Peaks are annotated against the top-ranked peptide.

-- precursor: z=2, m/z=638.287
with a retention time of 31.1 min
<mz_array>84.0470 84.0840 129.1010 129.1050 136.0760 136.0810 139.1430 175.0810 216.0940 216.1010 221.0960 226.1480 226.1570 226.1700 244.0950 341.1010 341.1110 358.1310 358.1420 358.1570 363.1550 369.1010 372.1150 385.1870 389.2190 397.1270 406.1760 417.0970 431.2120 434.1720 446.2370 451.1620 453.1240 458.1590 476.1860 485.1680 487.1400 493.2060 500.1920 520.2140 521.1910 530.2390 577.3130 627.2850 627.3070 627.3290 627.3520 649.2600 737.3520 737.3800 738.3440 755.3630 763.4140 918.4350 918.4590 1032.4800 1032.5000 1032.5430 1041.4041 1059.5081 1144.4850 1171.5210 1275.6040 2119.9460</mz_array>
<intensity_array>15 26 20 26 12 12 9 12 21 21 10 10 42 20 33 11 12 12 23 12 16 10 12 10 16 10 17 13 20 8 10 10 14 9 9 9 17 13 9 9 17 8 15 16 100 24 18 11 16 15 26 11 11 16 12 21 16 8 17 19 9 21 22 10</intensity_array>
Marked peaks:
627.31,y(5)
755.36,y(6) +Q
918.44,y(7) +Y
1032.48,y(8) +N
244.10,b(2) +NE
358.13,b(3) +N
521.19,b(4) +Y
649.26,b(5) +Q
738.34,y(6)-NH3
1144.49,y(9)-NH3
341.11,b(3)-NH3
216.10,a(2)
389.22,int. PKY
446.24,int. PKYG
136.08,Imm-Y
Candidates, best first:
1. NENYQPKYGY (fairly high)
PTMs: none; Monoisotopic mass: 1274.5568 Da; Share of listed intensity explained: 31%; Cleavages seen: 4 of 9; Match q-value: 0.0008; Source protein: Tripartite motif-containing protein 5 (TRIM5, Q9C035); Position in protein: 390-399; Protein's organism: Homo sapiens; Neutral mass: 1274.559 Da

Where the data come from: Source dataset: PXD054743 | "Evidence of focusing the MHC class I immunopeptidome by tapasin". This sample is of Homo sapiens origin. Sample details: strain: LCL 721.220; material: B-lymphoblast cell line; genotype: HLA-B*44:02 with tapasin; extract: MHC class I immunoaffinity purified peptides, acid eluted; fraction: 8. These peptides were analyzed without prior protease digestion. Instrument of acquisition: TripleTOF 5600.